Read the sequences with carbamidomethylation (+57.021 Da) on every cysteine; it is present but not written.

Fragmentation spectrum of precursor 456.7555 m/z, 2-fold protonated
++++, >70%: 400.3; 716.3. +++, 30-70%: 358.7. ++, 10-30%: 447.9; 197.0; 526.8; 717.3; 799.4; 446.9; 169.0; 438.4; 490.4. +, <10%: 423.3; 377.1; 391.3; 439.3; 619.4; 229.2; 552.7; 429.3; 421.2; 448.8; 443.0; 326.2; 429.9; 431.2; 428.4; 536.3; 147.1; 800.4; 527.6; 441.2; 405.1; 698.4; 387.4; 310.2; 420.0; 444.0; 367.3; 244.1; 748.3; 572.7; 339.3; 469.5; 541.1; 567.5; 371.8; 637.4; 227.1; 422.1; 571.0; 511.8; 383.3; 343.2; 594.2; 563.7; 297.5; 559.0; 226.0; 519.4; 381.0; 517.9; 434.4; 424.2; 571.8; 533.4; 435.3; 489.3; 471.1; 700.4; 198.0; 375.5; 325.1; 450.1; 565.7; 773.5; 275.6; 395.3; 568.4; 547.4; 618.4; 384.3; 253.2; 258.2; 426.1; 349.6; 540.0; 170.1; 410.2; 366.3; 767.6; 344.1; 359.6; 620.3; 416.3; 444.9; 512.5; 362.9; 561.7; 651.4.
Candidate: (+26)-LGPELTEK
ID confidence: possible
What each peak is: 147.1: y1, 169.0: a2, 197.0: b2, 358.7: y6²⁺, 377.1: y3, 423.3: b4, 424.2: b4 13C, 447.9: p-H2O²⁺, 490.4: y4, 536.3: b5, 637.4: b6, 698.4: y6-H2O, 716.3: y6, 717.3: y6 13C, 748.3: b7-H2O

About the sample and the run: In terms of species, the sample is from Bacillus subtilis subsp. subtilis str. 168. Sample details: strain: 168 trp+; material: cells (intracellular proteins); extract: Lys-C digest; method: LTQ Orbitrap Elite, CID. Precursors were fragmented using CID. Low-resolution MS/MS; allow 0.5 m/z on fragment masses.